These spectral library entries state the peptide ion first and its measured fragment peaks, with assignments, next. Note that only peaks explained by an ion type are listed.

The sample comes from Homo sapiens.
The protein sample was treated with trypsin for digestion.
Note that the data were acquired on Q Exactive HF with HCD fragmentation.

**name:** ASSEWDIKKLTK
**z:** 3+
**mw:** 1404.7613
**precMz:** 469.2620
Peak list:
129.103|100 "y1-H2O"
130.087|22 "y1-NH3"
131.082|67 "a2"
147.113|25 "y1"
159.077|37 "b2"
159.092|44 "immonium W"
365.763|23 "y6++"
516.315|37 "y8++"
572.332|18 "y9-NH3++"
615.348|20 "y10-H2O++"
617.432|26 "y5"
624.355|82 "y10++"
667.868|60 "y11++"
845.542|37 "y7"
Match probability: 0.99

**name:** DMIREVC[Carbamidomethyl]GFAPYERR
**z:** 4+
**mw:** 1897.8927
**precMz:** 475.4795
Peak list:
133.043|8 "immonium C(cam)"
166.114|14 "y2++"
175.120|16 "y1"
219.079|48 "a2"
247.077|10 "b2"
352.181|14 "y5-NH3++"
360.693|27 "y5++"
498.254|54 "y8++"
513.925|26 "y12+++"
551.616|100 "y13+++"
578.273|35 "y9++"
645.296|15 "b5"
703.354|14 "y5-NH3"
744.369|12 "b6"
Match probability: 0.99